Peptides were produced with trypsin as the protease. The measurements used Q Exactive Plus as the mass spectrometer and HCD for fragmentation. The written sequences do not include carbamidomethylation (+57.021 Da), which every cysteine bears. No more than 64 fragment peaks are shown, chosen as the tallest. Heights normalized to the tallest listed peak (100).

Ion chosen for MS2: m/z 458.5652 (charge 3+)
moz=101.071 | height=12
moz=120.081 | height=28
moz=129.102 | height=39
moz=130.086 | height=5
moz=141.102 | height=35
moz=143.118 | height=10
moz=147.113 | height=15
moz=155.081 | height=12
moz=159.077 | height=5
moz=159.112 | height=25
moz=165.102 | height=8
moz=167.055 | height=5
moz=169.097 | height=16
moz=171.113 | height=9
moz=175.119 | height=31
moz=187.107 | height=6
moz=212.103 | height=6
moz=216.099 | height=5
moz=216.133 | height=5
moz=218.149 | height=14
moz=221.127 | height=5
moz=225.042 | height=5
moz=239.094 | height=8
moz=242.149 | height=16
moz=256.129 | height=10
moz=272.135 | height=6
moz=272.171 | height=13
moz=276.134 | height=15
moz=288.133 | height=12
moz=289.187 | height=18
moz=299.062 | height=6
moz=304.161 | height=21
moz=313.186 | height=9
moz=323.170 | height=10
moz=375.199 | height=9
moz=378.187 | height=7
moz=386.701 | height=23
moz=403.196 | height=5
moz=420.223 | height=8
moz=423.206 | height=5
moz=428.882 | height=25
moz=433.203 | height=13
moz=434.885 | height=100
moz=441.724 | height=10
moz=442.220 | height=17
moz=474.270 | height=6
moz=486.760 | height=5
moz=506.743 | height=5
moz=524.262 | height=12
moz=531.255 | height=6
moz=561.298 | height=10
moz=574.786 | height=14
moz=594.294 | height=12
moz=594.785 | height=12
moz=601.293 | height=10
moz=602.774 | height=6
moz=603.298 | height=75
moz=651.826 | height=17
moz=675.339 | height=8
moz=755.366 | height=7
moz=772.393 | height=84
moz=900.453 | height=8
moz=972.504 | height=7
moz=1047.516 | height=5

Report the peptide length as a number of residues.
The peptide has 12 residues.

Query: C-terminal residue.
R (arginine).

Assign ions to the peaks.
* 175.12 = y1
* 304.16 = y2
* 433.20 = y3
* 561.30 = y4
* 675.34 = y5
* 772.39 = y6
* 386.70 = y6(2+)
* 900.45 = y7
* 1047.52 = y8
* 524.26 = y8(2+)
* 574.79 = y9(2+)
* 603.30 = y10(2+)
* 651.83 = y11(2+)
* 434.89 = y11(3+)
* 169.10 = b2
* 755.37 = y6-17
* 378.19 = y6-17(2+)
* 441.72 = y7-18(2+)
* 442.22 = y7-17(2+)
* 594.29 = y10-18(2+)
* 594.79 = y10-17(2+)
* 141.10 = a2
* 155.08 = internal PG
* 159.08 = internal GT
* 212.10 = internal PN
* 256.13 = internal PGT
* 276.13 = internal FQ
* 403.20 = internal PGTF
* 531.26 = internal PGTFQ
* 101.07 = immonium Q
* 120.08 = immonium F

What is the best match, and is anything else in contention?
APGTFQPNKEER
P(correct): 0.99
Also possible: none found